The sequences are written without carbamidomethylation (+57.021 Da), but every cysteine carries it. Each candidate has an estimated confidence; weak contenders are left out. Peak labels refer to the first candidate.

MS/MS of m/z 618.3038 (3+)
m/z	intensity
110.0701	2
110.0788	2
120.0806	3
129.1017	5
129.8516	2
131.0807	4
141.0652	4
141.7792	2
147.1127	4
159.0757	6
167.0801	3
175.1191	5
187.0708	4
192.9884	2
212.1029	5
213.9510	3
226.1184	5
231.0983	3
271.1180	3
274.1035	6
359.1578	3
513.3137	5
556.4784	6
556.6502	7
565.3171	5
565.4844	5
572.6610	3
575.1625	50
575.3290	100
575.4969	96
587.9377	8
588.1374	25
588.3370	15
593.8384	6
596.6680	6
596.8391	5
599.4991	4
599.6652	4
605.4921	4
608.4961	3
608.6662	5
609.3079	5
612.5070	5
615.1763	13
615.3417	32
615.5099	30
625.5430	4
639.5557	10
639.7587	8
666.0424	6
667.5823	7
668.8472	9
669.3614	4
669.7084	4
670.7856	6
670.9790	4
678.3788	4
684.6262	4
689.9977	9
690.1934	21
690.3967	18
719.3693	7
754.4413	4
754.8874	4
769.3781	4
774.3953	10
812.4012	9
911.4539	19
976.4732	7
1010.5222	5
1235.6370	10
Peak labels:
110.07,imm(H)
131.08,a2
141.07,b2-H2O
159.08,b2
175.12,y1
212.10,b3-H2O
513.31,y5
668.85,y12^2+
719.37,y13^2+
754.89,y14^2+
774.40,y7
812.40,y15^2+
911.45,y8
1010.52,y9
1235.64,y11
Call: ASADATTPQVHCTPIAGR [99%]
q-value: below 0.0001
Species: Toxoplasma gondii
Stretches of unproven order: A1-S2, P8-Q9, C12-T13, P14-G17

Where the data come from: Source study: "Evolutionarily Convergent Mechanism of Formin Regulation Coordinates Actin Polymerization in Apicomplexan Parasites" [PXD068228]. The sample comes from Toxoplasma gondii ME49. Sample conditions: strain: ME49; extract: in-gel tryptic digest. Protein cleavage by trypsin. The measurements were made on Orbitrap Eclipse.